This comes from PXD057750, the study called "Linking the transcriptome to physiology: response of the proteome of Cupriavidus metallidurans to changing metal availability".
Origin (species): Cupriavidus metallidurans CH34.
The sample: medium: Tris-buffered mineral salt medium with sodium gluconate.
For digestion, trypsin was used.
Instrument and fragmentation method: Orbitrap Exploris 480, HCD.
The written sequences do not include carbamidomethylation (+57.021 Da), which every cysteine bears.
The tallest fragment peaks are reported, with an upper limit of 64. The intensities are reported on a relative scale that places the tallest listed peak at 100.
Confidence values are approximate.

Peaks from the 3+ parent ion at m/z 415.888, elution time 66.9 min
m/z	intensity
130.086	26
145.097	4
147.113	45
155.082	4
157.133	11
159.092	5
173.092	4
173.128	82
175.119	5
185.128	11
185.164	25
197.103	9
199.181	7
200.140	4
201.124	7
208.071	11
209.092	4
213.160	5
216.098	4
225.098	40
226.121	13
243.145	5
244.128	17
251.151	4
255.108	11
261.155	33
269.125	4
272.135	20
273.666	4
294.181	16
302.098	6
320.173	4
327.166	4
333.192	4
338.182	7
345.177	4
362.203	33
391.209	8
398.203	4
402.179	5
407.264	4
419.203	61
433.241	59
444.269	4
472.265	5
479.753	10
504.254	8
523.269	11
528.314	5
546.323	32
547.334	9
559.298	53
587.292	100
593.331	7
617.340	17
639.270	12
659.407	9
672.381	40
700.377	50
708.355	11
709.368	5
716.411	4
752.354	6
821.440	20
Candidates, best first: {"SISHLDGELFK": "99%"}
PTMs: none | Molecular formula: C56H88N14O18 | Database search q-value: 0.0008 | Protein: Extra-cytoplasmic Solute Receptor (bug, Q1LP56) | Specificity: one end was not made by the enzyme | Residues whose order the peaks leave open: S1-I2, G7-E8
Ion assignments:
173.128,a2
147.113,y1
130.086,y1-NH3
821.440,y7
294.181,y2
523.269,y9++
708.355,y6
479.753,y8++
338.182,internal ISH
201.124,b2
593.331,y5
302.098,internal DGE
407.264,y3
320.173,y8+++
327.166,b6++